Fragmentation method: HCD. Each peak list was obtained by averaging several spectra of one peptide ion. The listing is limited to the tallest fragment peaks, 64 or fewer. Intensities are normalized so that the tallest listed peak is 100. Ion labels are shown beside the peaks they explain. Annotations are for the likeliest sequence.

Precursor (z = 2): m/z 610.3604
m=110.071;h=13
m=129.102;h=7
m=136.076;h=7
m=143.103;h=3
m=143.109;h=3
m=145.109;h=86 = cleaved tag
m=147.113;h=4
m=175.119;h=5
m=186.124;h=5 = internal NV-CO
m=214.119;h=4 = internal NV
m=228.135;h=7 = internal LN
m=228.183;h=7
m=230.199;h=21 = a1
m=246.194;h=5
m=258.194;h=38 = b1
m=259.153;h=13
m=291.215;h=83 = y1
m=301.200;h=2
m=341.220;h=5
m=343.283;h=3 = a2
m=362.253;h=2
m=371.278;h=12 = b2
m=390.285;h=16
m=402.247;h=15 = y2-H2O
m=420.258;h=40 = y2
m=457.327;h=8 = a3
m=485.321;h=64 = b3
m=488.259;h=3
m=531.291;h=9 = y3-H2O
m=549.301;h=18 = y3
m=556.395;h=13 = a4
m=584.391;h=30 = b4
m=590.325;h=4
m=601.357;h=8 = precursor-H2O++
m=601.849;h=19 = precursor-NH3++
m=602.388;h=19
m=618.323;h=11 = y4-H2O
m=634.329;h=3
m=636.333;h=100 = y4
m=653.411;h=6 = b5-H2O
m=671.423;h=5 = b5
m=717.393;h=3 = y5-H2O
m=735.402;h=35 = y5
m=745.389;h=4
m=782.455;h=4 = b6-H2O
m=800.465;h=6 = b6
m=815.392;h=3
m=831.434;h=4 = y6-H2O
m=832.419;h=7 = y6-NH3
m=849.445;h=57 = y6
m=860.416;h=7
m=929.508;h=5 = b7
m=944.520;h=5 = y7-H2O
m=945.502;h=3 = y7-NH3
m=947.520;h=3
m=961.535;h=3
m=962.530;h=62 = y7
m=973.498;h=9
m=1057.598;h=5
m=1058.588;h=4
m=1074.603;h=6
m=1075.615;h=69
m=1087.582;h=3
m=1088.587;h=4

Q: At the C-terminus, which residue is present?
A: Lysine [K].

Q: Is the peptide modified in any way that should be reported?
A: Yes. The peptide carries the following: an iTRAQ 4-plex tag on the N-terminus and an iTRAQ 4-plex tag on K8.

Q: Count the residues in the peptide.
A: 8 amino acid residues.

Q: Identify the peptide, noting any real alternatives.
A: (+144.10)-LLNVSEEK(+144.10) (confidence 99%)

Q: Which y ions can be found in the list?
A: y1, y2, y3, y4, y5, y6 and y7.

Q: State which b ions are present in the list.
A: b1, b2, b3, b4, b5, b6 and b7.